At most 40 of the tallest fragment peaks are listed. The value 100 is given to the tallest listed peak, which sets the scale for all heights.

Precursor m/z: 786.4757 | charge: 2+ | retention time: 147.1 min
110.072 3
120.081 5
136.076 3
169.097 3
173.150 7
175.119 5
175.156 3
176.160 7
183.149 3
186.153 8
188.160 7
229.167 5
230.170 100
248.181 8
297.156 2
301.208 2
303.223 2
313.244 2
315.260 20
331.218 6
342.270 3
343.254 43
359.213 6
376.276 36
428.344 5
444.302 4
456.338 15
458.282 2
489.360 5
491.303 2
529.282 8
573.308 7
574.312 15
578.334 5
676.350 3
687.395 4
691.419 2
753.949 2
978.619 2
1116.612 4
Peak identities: 376.276 (y(1)) | 491.303 (y(2)) | 578.334 (y(3)) | 691.419 (y(4)) | 1116.612 (y(8)) | 343.254 (b(1)) | 456.338 (b(2)) | 315.260 (a(1)) | 428.344 (a(2)) | 297.156 (internal-PAQ) | 230.170 (tag ion)
Assignment: [TMT6plex]-LLPAQELSDK[TMT6plex], 99%
Elemental formula: C65[13C]8H124N14[15N]2O21 | Backbone bonds with an ion: 6 of 9 | Order not shown by the fragments: P3-E6

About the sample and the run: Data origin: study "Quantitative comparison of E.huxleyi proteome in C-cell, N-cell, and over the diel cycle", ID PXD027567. Sampled organism(s): Emiliania huxleyi. The digesting enzyme was trypsin. The instrument in this experiment was Q Exactive HF; ions were fragmented by HCD.